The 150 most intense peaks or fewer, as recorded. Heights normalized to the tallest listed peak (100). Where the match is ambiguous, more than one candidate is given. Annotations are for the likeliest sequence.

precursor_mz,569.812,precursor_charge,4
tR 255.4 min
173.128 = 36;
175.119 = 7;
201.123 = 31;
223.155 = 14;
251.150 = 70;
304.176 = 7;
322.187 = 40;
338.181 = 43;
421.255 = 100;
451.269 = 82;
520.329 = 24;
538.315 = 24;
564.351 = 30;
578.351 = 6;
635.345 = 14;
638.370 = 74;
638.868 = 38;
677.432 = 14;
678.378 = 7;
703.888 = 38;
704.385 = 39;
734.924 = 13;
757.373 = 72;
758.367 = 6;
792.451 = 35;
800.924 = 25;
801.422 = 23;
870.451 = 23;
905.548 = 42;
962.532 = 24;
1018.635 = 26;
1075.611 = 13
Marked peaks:
y8+ 962.532
y9+ +L 1075.611
y9++ 538.315
y11++ +SI 638.370
y12++ +M 703.888
b7+ 757.373
b8+ +L 870.451
y11++ isotope 638.868
y12++ isotope 704.385
Peptide call: AKVDIDDLMSILTNKMDLIK 0.90
PTMs: none; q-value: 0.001; From protein: Uncharacterized protein (PP_5576, A0A140FWC7); Protein's organism: Pseudomonas putida; Observed mass: 2275.219 Da; Residues the ladder does not order: A1-D7, S10-I11, T13-K20

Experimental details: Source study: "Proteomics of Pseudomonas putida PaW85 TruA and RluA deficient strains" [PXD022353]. Organism: Pseudomonas putida KT2440. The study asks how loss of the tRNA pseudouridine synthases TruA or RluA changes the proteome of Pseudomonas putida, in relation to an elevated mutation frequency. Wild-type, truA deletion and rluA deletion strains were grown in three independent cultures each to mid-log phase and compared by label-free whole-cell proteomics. The sample: strain: PaW85 (KT2440 isogenic); material: whole cells; genotype: wild type; medium: M9 glucose + casamino acids; time: mid-log phase. The peptides result from digestion with trypsin. Run on LTQ Orbitrap XL.